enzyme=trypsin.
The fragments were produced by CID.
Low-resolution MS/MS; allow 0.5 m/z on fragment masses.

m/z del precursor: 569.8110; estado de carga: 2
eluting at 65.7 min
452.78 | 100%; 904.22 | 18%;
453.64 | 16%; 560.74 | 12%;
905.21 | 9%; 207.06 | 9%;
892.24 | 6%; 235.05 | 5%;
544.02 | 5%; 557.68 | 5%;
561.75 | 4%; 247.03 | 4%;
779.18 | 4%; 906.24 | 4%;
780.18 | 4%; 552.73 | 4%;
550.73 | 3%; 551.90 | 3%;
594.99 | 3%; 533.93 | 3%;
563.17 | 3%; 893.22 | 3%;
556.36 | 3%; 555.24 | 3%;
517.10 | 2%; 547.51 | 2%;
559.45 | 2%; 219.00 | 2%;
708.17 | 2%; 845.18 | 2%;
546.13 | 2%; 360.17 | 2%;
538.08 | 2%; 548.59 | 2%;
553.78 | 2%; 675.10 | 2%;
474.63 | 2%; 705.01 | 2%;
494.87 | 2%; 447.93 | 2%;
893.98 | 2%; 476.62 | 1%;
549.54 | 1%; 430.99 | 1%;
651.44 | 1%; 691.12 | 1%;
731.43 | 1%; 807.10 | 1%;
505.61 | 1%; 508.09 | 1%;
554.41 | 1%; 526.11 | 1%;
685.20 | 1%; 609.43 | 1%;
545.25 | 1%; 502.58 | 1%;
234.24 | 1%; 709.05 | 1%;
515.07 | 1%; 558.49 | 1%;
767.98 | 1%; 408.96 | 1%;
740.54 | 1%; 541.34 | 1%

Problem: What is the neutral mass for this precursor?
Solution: The m/z less the proton mass (1.00728), all multiplied by 2, is 1137.607 Da.

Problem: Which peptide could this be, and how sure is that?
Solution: SFPVLFDVSK
Conf.: confident, 99%

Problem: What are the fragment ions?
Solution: y5 = 594.99 | y6 +L = 708.17 | y8 +PV = 904.22 | y8++ = 452.78 | b2 +SF = 235.05 | b5 +PVL = 544.02 | a2 = 207.06 | precursor-H2O++ = 560.74 | y6 isotope = 709.05